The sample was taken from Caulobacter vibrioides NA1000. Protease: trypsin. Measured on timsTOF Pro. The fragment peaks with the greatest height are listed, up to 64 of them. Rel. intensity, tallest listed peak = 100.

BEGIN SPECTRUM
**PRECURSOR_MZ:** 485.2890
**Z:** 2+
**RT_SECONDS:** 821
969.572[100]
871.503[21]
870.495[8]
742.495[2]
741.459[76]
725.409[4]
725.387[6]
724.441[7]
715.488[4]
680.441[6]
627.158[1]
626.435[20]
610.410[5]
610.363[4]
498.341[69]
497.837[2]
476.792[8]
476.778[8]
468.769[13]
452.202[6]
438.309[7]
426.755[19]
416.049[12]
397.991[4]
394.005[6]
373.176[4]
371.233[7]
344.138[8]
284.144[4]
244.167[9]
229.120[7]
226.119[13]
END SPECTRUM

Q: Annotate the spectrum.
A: 498.341 is y4 | 626.435 is y5 +K | 741.459 is y6 +D | 371.233 is y6++ | 870.495 is y7 +E | 229.120 is b2 +VE | 344.138 is b3 +D | 724.441 is y6-NH3 | 426.755 is y7-H2O++ | 476.778 is parent-NH3++ | 969.572 is parent

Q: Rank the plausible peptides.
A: VEDKPILR (98%)

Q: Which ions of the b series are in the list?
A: b2 and b3.